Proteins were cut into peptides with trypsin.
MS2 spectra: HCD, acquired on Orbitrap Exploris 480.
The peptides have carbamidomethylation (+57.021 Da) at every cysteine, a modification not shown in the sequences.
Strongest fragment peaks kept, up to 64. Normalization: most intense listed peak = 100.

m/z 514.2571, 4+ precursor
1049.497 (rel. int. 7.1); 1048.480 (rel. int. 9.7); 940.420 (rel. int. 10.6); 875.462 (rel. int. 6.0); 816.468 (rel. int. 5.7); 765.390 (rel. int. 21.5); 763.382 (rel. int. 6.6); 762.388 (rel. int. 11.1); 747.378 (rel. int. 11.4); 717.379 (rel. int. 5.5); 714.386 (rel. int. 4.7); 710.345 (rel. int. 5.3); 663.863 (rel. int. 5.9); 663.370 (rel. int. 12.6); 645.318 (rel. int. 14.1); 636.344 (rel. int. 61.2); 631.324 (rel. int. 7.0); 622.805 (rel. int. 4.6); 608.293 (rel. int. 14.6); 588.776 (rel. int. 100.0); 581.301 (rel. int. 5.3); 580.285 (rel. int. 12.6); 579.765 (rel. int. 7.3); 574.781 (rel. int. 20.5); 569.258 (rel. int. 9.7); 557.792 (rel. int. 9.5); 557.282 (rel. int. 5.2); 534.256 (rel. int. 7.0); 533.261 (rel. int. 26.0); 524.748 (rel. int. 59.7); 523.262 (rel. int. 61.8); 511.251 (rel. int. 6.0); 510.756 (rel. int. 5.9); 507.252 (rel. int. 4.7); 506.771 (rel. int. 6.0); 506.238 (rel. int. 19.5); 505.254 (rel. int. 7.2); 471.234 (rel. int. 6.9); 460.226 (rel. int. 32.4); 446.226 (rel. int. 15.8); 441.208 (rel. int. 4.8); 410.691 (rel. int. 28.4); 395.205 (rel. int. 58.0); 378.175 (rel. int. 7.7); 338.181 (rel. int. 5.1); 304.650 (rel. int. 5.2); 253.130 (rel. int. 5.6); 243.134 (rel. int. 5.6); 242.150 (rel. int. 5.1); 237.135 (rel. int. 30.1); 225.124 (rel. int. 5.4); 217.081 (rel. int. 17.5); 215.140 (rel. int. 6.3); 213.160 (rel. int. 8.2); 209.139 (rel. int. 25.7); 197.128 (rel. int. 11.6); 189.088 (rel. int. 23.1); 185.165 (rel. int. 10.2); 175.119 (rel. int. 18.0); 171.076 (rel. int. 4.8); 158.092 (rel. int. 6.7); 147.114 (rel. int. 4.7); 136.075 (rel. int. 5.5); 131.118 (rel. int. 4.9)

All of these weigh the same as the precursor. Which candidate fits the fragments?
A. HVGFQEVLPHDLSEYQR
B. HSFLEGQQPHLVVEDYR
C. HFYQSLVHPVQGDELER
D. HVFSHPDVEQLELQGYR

Select D (HVFSHPDVEQLELQGYR). b and y ions matched in the spectrum: 2 for A, 3 for B, 2 for C and 17 for D.

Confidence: near certain, 99%
Annotation: b10++ at 588.776; y4+ at 523.262; y5+ at 636.344; b9++ at 524.748; y3+ at 395.205; b8++ at 460.226; b2+ at 237.135; b7++ at 410.691; a2+ at 209.139; y6+ at 765.390; y4-NH3+ at 506.238; y1+ at 175.119; b5+ at 608.293; b11++ at 645.318; y6-H2O+ at 747.378; b9+ at 1048.480; int. PDVEQ at 569.258; y3-NH3+ at 378.175; b10-H2O++ at 579.765; y4-H2O+ at 505.254; b4+ at 471.234; y1-NH3+ at 158.092; int. LE-CO at 215.140; b13+++ at 511.251; int. LE at 243.134; Imm-Y at 136.075; int. LE-H2O at 225.124; b5++ at 304.650; int. QL at 242.150; y2+ at 338.181